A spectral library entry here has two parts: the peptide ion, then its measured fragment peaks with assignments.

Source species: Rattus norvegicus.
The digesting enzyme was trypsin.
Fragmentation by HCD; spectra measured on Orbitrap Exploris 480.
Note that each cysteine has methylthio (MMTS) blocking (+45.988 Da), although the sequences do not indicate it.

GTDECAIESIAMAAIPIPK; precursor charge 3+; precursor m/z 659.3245
(110.071, 89)
(113.071, 70)
(120.081, 374)
(129.102, 162) = y1-H2O
(131.082, 174) = a2
(136.076, 150)
(141.066, 81) = b2-H2O
(147.113, 154) = y1
(157.133, 391) = internal AI-CO
(159.077, 168) = b2
(169.133, 152)
(173.129, 112) = internal SI-CO
(175.090, 161) = internal AM-CO
(183.149, 142) = internal IP-CO
(185.129, 292) = internal AI
(197.128, 74)
(199.071, 72)
(199.181, 129)
(201.123, 91) = internal SI
(203.085, 121) = internal AM
(211.144, 136) = internal IP
(226.154, 100) = y2-H2O
(227.102, 198)
(244.132, 79)
(244.165, 999) = y2
(245.077, 123) = internal DE
(256.093, 110) = b3-H2O
(274.121, 69) = internal AMA
(298.213, 97)
(340.187, 95)
(345.158, 70) = internal AMAA
(383.194, 101)
(454.303, 716) = y4
(567.394, 204) = y5
(597.333, 81)
(605.173, 104) = b6-H2O
(619.356, 469)
(623.182, 111) = b6
(625.321, 90)
(638.425, 436) = y6
(675.839, 81)
(709.461, 685) = y7
(718.253, 96) = b7-H2O
(734.383, 144)
(736.250, 112)
(739.376, 115)
(741.705, 135)
(781.354, 119)
(797.380, 88)
(811.469, 83)
(840.500, 462) = y8
(852.422, 194)
(863.427, 178)
(865.285, 75)
(911.539, 476) = y9
(934.326, 208) = b9-H2O
(952.331, 156) = b9
(967.493, 71)
(1010.492, 189)
(1054.528, 108)
(1111.659, 72) = y11
(1118.446, 77) = b11-H2O
(1123.589, 82)
(1136.455, 100) = b11
ID confidence: almost certain